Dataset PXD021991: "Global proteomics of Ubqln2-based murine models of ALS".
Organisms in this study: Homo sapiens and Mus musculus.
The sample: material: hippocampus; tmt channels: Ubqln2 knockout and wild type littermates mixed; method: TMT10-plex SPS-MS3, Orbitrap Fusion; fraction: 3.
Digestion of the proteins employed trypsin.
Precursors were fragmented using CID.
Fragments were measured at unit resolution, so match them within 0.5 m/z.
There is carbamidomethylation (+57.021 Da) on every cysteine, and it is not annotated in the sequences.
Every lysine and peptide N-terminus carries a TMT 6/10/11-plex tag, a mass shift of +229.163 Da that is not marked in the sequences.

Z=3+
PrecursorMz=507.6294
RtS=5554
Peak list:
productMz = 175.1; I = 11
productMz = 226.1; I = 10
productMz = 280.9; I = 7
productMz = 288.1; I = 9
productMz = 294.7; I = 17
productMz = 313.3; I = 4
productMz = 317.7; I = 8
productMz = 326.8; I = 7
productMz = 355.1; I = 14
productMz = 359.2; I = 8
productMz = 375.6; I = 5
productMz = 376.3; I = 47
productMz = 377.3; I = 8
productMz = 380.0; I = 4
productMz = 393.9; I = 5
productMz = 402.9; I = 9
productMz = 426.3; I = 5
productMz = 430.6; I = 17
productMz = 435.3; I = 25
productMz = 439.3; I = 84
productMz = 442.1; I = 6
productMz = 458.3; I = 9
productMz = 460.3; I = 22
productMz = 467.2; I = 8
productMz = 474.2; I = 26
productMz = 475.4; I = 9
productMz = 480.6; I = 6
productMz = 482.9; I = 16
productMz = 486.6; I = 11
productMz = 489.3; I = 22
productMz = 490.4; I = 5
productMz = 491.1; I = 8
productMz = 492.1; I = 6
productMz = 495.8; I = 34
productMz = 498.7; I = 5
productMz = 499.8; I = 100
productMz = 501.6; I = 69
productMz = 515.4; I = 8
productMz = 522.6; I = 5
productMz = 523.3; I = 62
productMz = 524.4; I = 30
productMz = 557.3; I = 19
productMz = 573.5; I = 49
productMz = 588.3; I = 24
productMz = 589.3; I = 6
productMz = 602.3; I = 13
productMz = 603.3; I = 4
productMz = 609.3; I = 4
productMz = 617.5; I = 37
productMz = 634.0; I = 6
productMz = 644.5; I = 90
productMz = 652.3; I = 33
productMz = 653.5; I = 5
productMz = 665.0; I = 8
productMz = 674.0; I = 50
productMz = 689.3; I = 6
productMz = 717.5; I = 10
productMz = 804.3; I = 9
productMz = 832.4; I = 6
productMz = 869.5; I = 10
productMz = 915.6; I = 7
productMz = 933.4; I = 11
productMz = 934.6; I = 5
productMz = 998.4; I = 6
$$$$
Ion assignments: 499.8 = b_7++ | 644.5 = b_4 | 439.3 = y_5++ | 501.6 = precursor-H2O+++ | 523.3 = y_2 | 573.5 = b_8++ | 376.3 = y_1 | 652.3 = y_3 | 435.3 = b_6++ | 557.3 = b_3 | 482.9 = y_6++ | 869.5 = b_6 | 458.3 = b_2 | 359.2 = b_1 | 377.3 = y_1 13C | 326.8 = y_3++ | 998.4 = b_7 | 426.3 = b_6-H2O++ | 653.5 = y_3 13C
Sequence: EVVSPQEFK
Reliability: 99%
Modified residues: only the fixed ones
Calculated monoisotopic mass: 1519.8652 Da
Precursor mass error: +0.8 ppm
Matched intensity: 55%
Bond coverage: 7 of 8
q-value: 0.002
Stretches of unproven order: P5-Q6